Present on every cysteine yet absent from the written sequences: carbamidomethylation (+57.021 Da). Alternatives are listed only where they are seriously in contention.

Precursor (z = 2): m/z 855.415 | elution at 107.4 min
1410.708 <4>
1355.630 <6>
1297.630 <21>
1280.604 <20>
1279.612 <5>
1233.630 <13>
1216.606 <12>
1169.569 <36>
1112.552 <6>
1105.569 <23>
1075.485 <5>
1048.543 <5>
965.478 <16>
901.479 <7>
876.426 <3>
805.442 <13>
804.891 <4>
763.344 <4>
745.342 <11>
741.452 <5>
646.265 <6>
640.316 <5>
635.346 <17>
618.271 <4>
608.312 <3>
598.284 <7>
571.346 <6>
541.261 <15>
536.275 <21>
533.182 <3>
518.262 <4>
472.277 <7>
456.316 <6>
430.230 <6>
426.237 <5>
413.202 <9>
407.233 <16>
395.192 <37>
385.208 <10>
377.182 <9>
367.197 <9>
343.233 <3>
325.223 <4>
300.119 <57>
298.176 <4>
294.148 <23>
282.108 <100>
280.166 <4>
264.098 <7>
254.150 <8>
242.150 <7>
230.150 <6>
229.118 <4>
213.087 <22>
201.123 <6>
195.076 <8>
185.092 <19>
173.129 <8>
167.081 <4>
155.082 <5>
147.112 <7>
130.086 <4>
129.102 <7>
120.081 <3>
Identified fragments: imm F 120.081; y1-H2O 129.102; y1-NH3 130.086; y1 147.112; int. SI-CO 173.129; a2 185.092; b2-H2O 195.076; int. SI 201.123; b2 213.087; int. VE 229.118; y2-CH4SO 230.150; int. IQ 242.150; int. PSI-H2O 280.166; b3-H2O 282.108; y2 294.148; int. PSI 298.176; b3 300.119; y3-CH4SO 343.233; a4 385.208; b4-H2O 395.192; y3 407.233; b4 413.202; int. PSIQ 426.237; y4-CH4SO 472.277; y4-H2O 518.262; y4 536.275; b5 541.261; y5-CH4SO 571.346; b6 598.284; y5 635.346; y11-H2O++ 640.316; y7-CH4SO 741.452; b7 745.342; y7 805.442; y8-CH4SO 901.479; y8 965.478; y9-CH4SO 1048.543; b10 1075.485; y10-CH4SO 1105.569; y9 1112.552; y10 1169.569; y11-CH4SO 1233.630; y11-H2O 1279.612; y11-NH3 1280.604; y11 1297.630; y12 1410.708
Candidate peptides:
* DPSIQGFCGIVEIM[+15.9949]K (99%)
Intensity explained: 86% | Backbone bonds with an ion: 12 of 14 | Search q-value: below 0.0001 | Source protein: Vitellogenin (NEMVEDRAFT_v1g205229, A7S177) | Observed mass: 1708.815 Da | Residues the ladder does not order: D1-P2, G9-I10

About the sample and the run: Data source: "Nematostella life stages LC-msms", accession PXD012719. The sample material stems from Nematostella vectensis. Peptides were generated by digestion with trypsin. Instrument: Q Exactive; fragmentation: HCD.